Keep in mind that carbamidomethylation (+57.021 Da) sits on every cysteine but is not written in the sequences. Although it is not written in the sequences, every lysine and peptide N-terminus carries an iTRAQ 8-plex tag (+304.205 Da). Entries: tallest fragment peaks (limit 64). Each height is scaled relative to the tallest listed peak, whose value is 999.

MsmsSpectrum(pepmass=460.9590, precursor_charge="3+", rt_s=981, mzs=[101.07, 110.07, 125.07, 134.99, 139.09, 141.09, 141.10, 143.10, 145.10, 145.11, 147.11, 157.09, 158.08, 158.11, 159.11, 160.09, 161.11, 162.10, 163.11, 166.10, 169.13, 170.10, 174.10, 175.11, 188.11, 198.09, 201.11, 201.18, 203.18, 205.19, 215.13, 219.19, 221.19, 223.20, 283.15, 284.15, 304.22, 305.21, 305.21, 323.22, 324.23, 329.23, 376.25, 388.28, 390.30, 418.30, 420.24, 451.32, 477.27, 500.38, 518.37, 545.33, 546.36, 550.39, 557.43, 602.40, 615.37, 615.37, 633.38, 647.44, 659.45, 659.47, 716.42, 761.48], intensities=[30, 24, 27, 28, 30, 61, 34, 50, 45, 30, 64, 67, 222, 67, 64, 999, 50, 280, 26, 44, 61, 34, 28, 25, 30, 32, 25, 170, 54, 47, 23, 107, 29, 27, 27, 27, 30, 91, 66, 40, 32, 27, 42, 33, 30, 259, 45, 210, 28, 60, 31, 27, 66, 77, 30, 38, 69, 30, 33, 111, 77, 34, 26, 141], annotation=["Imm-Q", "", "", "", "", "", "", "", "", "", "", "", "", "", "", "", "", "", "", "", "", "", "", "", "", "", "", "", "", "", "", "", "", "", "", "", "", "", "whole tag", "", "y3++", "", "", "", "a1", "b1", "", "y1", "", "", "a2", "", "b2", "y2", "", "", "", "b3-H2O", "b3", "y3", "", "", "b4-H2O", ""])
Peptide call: IQSTPVK
Certainty: 99%
Modifications: only the fixed ones; Formula: C48[13C]14H109N15[15N]2O17; Theoretical neutral mass: 1379.8598 Da; Mass error: -3.3 ppm; Cleavages seen: 6 of 6; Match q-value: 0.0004; Species: Mus musculus; Neutral mass: 1379.855 Da; Order not fixed by the main ion series: none

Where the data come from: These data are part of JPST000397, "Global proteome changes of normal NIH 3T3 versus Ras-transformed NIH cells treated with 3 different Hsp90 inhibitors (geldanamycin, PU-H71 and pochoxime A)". Sample organism: Mus musculus. Sample details: material: cultured fibroblast cells; time: 24 h treatment; medium: DMEM with 10% fetal bovine serum; mixed in run: normal NIH-3T3 and Ras-transformed NIH-3T3 cells treated with vehicle (DMSO), geldanamycin, PU-H71 or pochoxime A. Peptides were produced with trypsin as the protease. MS used: TripleTOF 5600.